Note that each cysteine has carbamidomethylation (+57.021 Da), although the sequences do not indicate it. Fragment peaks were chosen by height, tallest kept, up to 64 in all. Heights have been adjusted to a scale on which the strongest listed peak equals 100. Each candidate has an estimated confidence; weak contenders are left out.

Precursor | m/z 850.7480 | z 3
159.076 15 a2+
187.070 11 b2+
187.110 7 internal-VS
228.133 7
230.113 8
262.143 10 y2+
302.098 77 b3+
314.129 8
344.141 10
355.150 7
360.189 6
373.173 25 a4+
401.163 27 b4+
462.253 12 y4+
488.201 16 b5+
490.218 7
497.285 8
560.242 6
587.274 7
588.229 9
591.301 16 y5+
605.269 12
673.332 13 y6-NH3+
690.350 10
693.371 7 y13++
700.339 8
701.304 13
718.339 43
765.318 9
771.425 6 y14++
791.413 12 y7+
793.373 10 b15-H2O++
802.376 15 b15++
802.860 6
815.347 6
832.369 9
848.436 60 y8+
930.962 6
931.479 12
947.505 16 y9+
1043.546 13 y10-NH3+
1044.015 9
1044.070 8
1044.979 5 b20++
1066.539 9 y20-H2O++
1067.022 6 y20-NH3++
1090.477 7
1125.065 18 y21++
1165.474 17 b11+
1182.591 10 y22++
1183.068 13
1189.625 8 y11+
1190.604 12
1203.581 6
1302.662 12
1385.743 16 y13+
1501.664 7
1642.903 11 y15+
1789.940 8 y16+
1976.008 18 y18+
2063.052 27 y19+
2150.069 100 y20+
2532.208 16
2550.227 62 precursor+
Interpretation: DADVSSDAM(+15.99)TRPVELVGTVESIDK [99%]
Modified residues: oxidation on M9 | Precursor error: +2.2 ppm | Explained intensity: 69% | Backbone bonds with an ion: 16 of 23 | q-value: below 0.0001 | Precursor neutral mass: 2549.222 Da

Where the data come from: Experimental condition: organism: Hordeum vulgare; strain: Golden Promise; material: embryo; extract: phosphopeptide enrichment (HAMMOC, titania). Proteolysis: trypsin. Acquisition instrument: TripleTOF 5600.